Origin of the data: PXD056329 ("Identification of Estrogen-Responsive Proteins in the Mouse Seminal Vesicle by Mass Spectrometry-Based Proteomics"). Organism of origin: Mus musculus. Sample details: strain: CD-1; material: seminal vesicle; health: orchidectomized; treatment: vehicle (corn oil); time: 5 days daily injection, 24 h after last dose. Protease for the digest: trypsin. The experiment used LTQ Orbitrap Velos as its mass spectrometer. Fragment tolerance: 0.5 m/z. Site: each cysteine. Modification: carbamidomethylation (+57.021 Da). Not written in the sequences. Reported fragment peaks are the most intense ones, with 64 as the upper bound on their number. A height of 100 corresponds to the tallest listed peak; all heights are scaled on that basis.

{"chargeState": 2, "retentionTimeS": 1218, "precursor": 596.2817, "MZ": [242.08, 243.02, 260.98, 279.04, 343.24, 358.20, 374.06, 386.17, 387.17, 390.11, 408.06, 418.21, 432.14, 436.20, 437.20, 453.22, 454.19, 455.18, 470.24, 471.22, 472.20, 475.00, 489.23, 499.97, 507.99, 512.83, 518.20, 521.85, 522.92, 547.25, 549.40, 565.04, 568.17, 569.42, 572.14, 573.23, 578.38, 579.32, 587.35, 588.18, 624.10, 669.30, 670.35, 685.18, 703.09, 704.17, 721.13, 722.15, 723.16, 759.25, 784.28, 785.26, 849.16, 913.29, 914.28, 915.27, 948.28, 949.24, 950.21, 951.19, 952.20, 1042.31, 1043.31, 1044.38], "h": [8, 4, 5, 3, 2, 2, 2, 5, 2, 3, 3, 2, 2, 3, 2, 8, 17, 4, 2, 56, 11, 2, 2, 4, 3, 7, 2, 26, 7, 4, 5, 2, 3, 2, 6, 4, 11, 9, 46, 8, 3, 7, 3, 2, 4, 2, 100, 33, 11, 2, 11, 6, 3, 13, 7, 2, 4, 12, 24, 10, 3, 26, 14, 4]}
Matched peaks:
242.08: b2
260.98: y2-H2O
279.04: y2
343.24: b3
408.06: y3
453.22: b4-H2O
454.19: b4-NH3
455.18: b4-NH3 M+1
471.22: b4
472.20: b4 M+1
521.85: b9 2+
568.17: b5
587.35: p-H2O 2+
624.10: y5
669.30: b6
670.35: b6 M+1
703.09: y6-H2O
704.17: y6-H2O M+1
721.13: y6
722.15: y6 M+1
784.28: b7
785.26: b7 M+1
849.16: y7
913.29: b8
914.28: b8 M+1
950.21: y8
951.19: y8 M+1
1042.31: b9
1043.31: b9 M+1
Candidate: LKTQPTDEEM - secure
PTMs: none
Molecular formula: C49H82N12O20S
Explained intensity: 76%
Backbone bonds with an ion: 8 of 9
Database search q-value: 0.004
Taxon: Mus musculus
Precursor neutral mass: 1190.549 Da